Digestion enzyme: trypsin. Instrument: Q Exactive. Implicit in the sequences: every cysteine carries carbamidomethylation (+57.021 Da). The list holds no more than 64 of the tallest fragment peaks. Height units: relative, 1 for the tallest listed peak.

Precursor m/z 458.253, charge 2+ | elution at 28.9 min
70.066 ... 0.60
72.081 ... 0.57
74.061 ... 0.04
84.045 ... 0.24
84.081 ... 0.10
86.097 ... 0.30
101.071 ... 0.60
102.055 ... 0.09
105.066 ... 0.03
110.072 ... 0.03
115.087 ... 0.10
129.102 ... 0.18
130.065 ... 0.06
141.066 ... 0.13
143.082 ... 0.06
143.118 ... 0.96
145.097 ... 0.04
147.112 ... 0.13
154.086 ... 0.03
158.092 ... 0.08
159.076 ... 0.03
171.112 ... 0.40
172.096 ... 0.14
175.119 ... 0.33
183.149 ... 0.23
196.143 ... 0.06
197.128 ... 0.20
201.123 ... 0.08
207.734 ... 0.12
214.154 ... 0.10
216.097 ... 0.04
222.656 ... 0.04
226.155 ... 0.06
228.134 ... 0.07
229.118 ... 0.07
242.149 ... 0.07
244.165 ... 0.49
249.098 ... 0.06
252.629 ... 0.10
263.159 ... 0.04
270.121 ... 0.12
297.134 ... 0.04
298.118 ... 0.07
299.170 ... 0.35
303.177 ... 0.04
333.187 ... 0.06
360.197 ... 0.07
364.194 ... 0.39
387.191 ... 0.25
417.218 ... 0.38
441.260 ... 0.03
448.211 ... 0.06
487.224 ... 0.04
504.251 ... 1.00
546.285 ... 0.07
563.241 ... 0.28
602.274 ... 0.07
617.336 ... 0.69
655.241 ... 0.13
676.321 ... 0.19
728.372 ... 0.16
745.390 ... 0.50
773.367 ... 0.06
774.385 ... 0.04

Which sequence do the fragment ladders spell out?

Precursor: m/z 458.253; charge: 2+; neutral mass: 914.491 Da.

The y ladder begins at 19.018 (water plus a proton) and is read from the C-terminus:
y1 175.119: +156.101 = R
y2 303.177: +128.058 = Q
y3 360.197: +57.020 = G
y4 417.218: +57.021 = G
y5 504.251: +87.033 = S
y6 617.336: +113.085 = L/I
y7 745.390: +128.054 = Q
From the last y ion to the whole peptide (MH+): 170.11 = a mass that would fit A + V, or G + L/I

Reading from the N-terminal end, the b series starts at a proton (1.007):
b2 171.112: +170.105 = a mass that would fit A + V, or G + L/I
b3 299.170: +128.058 = Q

That gives [170.105]QLSGGQR; these steps do not settle the rest. Mass does not tell L from I, so L stands for either.

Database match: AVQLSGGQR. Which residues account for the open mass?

The gap of 170.105 is AV, calculated 170.106.
Calculated mass 914.493 Da; observed 914.491 Da.

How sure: high
Explained peaks:
175.119	y1
303.177	y2
360.197	y3
417.218	y4
504.251	y5
252.629	y5(2+)
617.336	y6
745.390	y7
171.112	b2
299.170	b3
158.092	y1-17
487.224	y5-17
728.372	y7-17
364.194	y7-18(2+)
143.118	a2
201.123	internal LS
214.154	internal QL-28
228.134	internal VQ
242.149	internal QL
72.081	imm V
84.045	imm Q-17
86.097	imm L/I
101.071	imm Q
Looks chimeric with: AAPLDDASR (2+), giving b2 143.082, y3 333.187, y4 448.211, y5 563.241, y6 676.321